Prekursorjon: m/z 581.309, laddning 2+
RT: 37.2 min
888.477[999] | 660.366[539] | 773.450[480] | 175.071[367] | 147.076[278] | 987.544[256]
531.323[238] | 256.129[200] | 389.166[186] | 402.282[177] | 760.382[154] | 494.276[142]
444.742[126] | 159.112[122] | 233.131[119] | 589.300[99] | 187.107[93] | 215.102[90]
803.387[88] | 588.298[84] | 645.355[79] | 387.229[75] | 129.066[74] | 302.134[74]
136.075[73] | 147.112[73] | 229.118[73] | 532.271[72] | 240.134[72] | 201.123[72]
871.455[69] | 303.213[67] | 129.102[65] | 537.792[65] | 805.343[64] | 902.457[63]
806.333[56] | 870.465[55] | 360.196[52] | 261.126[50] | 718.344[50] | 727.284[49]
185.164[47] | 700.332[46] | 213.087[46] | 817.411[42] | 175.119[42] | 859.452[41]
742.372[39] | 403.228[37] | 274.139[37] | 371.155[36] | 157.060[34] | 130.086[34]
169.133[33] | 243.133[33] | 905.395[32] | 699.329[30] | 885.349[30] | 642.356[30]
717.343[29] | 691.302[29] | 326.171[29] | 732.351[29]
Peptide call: SSVDLEEVRK
Assignment confidence: 99%
Chemical formula: C48H84N14O19 | Monoisotopic mass: 1160.6037 Da | Cleavages seen: 9 of 9 | Organism: Marchantia polymorpha
Peak labels:
- y1-H2O+, 129.102
- y1-NH3+, 130.086
- a2+, 147.076
- y1+, 147.112
- b2-H2O+, 157.060
- int. SV-CO, 159.112
- b2+, 175.071
- int. SV, 187.107
- int. DL-CO, 201.123
- int. VD, 215.102
- int. DL, 229.118
- int. LE, 243.133
- b3-H2O+, 256.129
- b3+, 274.139
- int. SVD, 302.134
- y2+, 303.213
- b4-H2O+, 371.155
- y6++, 387.229
- b4+, 389.166
- y3+, 402.282
- y7++, 444.742
- y8++, 494.276
- y4+, 531.323
- y9++, 537.792
- y5-H2O+, 642.356
- y5+, 660.366
- y6+, 773.450
- y7-H2O+, 870.465
- y7-NH3+, 871.455
- y7+, 888.477
- y8+, 987.544

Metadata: Derived from Marchantia polymorpha. Protease used: trypsin. For these measurements the instrument was Orbitrap Exploris 480 and fragmentation was done by HCD.